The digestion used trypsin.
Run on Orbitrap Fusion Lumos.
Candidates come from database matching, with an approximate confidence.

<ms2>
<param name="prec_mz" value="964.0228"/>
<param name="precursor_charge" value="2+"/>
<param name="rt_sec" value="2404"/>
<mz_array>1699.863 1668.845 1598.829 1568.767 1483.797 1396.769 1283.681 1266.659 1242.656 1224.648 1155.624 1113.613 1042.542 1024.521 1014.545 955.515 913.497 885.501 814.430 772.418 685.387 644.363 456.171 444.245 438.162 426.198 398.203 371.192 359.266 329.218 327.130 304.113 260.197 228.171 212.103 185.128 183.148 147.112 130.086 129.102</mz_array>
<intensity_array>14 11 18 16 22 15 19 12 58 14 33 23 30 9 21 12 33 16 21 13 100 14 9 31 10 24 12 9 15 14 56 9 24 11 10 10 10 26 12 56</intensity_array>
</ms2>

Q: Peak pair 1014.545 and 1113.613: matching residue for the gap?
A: Gap 99.068: valine (V), residue mass 99.068.

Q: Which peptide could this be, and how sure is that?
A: KVTN(deam)SIQLEVEPNDVIK
Certainty: near certain

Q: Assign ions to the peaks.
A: y1-H2O 129.102; y1-NH3 130.086; y1 147.112; internal PN 212.103; b2 228.171; y2 260.197; internal TN(deam)S 304.113; internal PND 327.130; b3 329.218; y3 359.266; internal QLE 371.192; internal PNDV 426.198; b4 444.245; internal EPND 456.171; b6 644.363; y6 685.387; b7 772.418; y7 814.430; b8 885.501; y8 913.497; precursor-NH3++ 955.515; b9 1014.545; y9-H2O 1024.521; y9 1042.542; b10 1113.613; y10 1155.624; b11-H2O 1224.648; b11 1242.656; y11-NH3 1266.659; y11 1283.681; y12 1396.769; y13 1483.797; b14 1568.767; y14 1598.829; y15 1699.863

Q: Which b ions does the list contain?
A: b2, b3, b4, b6, b7, b8, b9, b10, b11 and b14.

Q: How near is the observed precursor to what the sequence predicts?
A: A theoretical m/z of 964.0228 puts the error at 0.0 ppm.

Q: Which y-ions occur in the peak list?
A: y1, y2, y3, y6, y7, y8, y9, y10, y11, y12, y13, y14 and y15.